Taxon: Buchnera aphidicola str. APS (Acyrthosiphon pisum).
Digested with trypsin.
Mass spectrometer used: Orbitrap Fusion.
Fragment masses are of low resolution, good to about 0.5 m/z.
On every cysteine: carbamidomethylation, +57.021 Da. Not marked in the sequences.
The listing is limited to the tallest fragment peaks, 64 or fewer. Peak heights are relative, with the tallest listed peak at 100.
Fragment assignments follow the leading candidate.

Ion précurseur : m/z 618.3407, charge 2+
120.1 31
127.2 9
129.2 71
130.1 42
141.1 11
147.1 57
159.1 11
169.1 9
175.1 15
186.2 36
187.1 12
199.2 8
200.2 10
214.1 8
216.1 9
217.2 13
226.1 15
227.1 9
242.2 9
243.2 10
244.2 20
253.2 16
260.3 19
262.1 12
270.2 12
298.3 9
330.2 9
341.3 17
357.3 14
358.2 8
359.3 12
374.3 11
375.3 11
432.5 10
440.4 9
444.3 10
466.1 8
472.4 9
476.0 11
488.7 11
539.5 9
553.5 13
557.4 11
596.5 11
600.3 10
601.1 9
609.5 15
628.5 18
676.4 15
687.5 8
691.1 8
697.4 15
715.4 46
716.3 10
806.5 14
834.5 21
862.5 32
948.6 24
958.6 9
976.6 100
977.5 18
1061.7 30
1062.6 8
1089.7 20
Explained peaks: y1 +K = 147.1 | y2 +I = 260.3 | y3 +N = 374.3 | b2 +LR = 270.2 | b5 +GET = 557.4 | b6 +A = 628.5 | b7 +S = 715.4 | b8 +F = 862.5 | b9 +N = 976.6 | b10 +I = 1089.7 | y1-H2O = 129.2 | y3-NH3 = 357.3 | b2-NH3 = 253.2 | b7-H2O = 697.4 | b9-H2O = 958.6 | a7 = 687.5 | a8 = 834.5 | a2 or y2-H2O = 242.2 | prec-H2O^2 = 609.5 | imm F = 120.1 | b7+i = 716.3 | b9+i = 977.5
Proposed peptide: LRGETASFNIK
Confidence: very strong, 99%
Alternative assignments: none found
Modified residues: none | Theoretical neutral mass: 1234.6670 Da | Error: -0.1 ppm | Intensity explained: 51% | Cleavages seen: 7 of 10 | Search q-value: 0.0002 | Residues the ladder does not order: L1-R2, G3-T5